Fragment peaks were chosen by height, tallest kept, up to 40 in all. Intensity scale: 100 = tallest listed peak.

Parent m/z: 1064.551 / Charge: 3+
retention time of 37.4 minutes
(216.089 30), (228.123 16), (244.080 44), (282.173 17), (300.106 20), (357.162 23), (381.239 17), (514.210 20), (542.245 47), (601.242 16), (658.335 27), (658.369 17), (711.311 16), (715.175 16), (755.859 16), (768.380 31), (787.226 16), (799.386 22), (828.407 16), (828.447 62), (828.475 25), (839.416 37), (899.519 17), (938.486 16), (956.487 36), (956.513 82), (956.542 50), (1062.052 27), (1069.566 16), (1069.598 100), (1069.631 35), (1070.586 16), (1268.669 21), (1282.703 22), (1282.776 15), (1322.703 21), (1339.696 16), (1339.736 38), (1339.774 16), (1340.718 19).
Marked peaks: 1069.598 -> y(11), 956.513 -> y(10), 542.245 -> b(5), 1339.736 -> y(14), 1062.052 -> b(21)^2, 828.475 -> y(8), 799.386 -> b(8), 1282.703 -> y(13), 1322.703 -> y(14)-NH3, 514.210 -> PSDVD internal, 899.519 -> y(9), 658.369 -> y(6), 601.242 -> PSDVDS internal, 755.859 -> b(15)-NH3^2
Top hit: [Carbamidomethyl]-DALNASGLKPSDVDSVILGNVLGAGLGQNIAR
Estimated confidence: very weak, 30%
Next best: D[Carbamidomethyl]ALNASGLKPSDVDSVILGNVLGAGLGQNIAR (very weak, 5%); none of these (moderate, 65%)
The doubt is over which residue is modified.
Measured neutral mass: 3190.631 Da

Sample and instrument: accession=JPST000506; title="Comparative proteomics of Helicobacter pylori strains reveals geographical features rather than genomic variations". Sample conditions: organism: Helicobacter pylori. Protein cleavage by trypsin.